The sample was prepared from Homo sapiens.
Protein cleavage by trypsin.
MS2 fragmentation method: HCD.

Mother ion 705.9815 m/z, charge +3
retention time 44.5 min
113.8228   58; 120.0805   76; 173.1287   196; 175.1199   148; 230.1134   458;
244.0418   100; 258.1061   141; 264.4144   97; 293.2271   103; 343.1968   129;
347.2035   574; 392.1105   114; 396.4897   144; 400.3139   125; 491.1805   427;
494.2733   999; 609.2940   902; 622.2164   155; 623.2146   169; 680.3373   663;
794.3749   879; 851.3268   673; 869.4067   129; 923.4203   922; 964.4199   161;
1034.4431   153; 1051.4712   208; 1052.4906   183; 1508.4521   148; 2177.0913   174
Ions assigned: 175.1199 is y1 +R, 347.2035 is y3 +AT, 494.2733 is y4 +F, 609.2940 is y5 +D, 680.3373 is y6 +A, 794.3749 is y7 +N, 923.4203 is y8 +E, 1051.4712 is y9 +Q, 491.1805 is b4, 622.2164 is b5 +M, 851.3268 is b7 +TQ, 964.4199 is b8 +L, 1034.4431 is y9-NH3, 869.4067 is y15-NH3^2, 230.1134 is int. TQ, 258.1061 is int. QE, 343.1968 is int. TQL, 392.1105 is int. DM[Oxidation]E, 120.0805 is immonium F
Likeliest peptide: VDM[Oxidation]EMTQLTQENADFATR (95%) / VDMEM[Oxidation]TQLTQENADFATR (5%)
The peaks do not settle the modification site.
Mods: oxidation on M3; Molecular formula: C86H138N24O34S2; Calculated monoisotopic mass: 2114.9249 Da; Precursor mass error: -1.0 ppm; Intensity explained: 84%; Organism: Homo sapiens; Residues whose order the peaks leave open: V1-E4, T6-Q7, A16-T17